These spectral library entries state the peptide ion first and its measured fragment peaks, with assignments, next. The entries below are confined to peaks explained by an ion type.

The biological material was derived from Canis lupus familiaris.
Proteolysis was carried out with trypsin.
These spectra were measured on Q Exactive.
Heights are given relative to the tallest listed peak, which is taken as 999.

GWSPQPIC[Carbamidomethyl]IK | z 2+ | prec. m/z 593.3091
101.071 / 133 = imm. Q
129.102 / 89 = y1-H2O
130.086 / 63 = y1-NH3
133.043 / 46 = imm. C(cam)
147.113 / 124 = y1
157.097 / 97 = internal SP-CO
159.092 / 66 = imm. W
167.081 / 48 = internal SP-H2O
183.149 / 61 = internal PI-CO
185.092 / 52 = internal SP
198.124 / 141 = internal PQ-CO
211.144 / 49 = internal PI
216.113 / 367 = a2
226.099 / 23 = b2-H2O
226.119 / 485 = internal PQ
244.108 / 469 = b2
246.127 / 73 = internal IC[Carbamidomethyl]-CO
260.197 / 44 = y2
274.124 / 56 = internal IC[Carbamidomethyl]
295.140 / 104 = internal SPQ-H2O
313.151 / 34 = internal SPQ
315.686 / 27 = y5^2
331.142 / 52 = b3
371.175 / 324 = internal WSP
419.727 / 35 = y7-NH3^2
420.228 / 353 = y3
428.243 / 104 = y7^2
436.255 / 35 = internal PQPI
484.259 / 92 = internal PIC[Carbamidomethyl]I
533.313 / 50 = y4
630.365 / 999 = y5
709.368 / 29 = internal PQPIC[Carbamidomethyl]I
741.398 / 162 = y6-NH3
758.426 / 23 = y6
855.476 / 218 = y7
942.505 / 130 = y8
P(correct): 99%

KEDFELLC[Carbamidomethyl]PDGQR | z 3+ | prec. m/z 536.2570
101.072 / 47 = imm. Q
120.081 / 166 = imm. F
133.043 / 656 = imm. C(cam)
158.092 / 42 = y1-NH3
175.119 / 269 = y1
258.145 / 45 = b2
286.643 / 241 = y5^2
355.162 / 43 = b3-H2O
357.653 / 51 = y6-H2O^2
360.199 / 836 = y3
366.658 / 47 = y6^2
373.170 / 59 = b3
392.147 / 103 = internal EDF
398.166 / 42 = internal PDGQ
475.226 / 204 = y4
505.228 / 63 = internal DFEL
555.253 / 70 = y5-NH3
572.279 / 999 = y5
621.287 / 44 = a5
649.283 / 182 = b5
715.280 / 47 = y6-NH3
732.309 / 260 = y6
734.377 / 79 = a6
744.353 / 56 = b6-H2O
762.368 / 398 = b6
847.452 / 42 = a7
875.453 / 146 = b7
P(correct): 99%

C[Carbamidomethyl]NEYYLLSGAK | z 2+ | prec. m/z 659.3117
102.055 / 244 = imm. E
129.103 / 559 = y1-H2O
130.087 / 131 = y1-NH3
133.043 / 999 = a1
136.076 / 825 = imm. Y
147.113 / 479 = y1
201.124 / 113 = y2-NH3
216.097 / 108 = internal SGA
218.151 / 79 = y2
258.054 / 386 = b2-NH3
258.145 / 136 = y3-NH3
275.081 / 770 = b2
275.173 / 502 = y3
362.203 / 939 = y4
387.097 / 224 = b3-NH3
404.124 / 439 = b3
456.175 / 114 = internal EYY
475.285 / 550 = y5
588.368 / 292 = y6
751.438 / 536 = y7
914.480 / 259 = y8
1043.528 / 100 = y9
P(correct): 99%

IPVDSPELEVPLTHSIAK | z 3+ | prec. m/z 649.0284
102.055 / 309 = imm. E
110.072 / 594 = imm. H
129.102 / 340 = y1-H2O
130.086 / 193 = y1-NH3
147.113 / 244 = y1
183.149 / 590 = a2
211.144 / 320 = b2
218.149 / 105 = y2
340.187 / 178 = internal PEL
399.186 / 167 = internal PVDS
418.268 / 74 = y4
433.757 / 342 = y8^2
469.230 / 257 = internal PELE
512.276 / 88 = b5
555.324 / 102 = y5
625.278 / 87 = internal PVDSPE
656.369 / 267 = y6
738.369 / 460 = b7
851.442 / 161 = b8
866.510 / 999 = y8
965.573 / 104 = y9
980.487 / 197 = b9
P(correct): 99%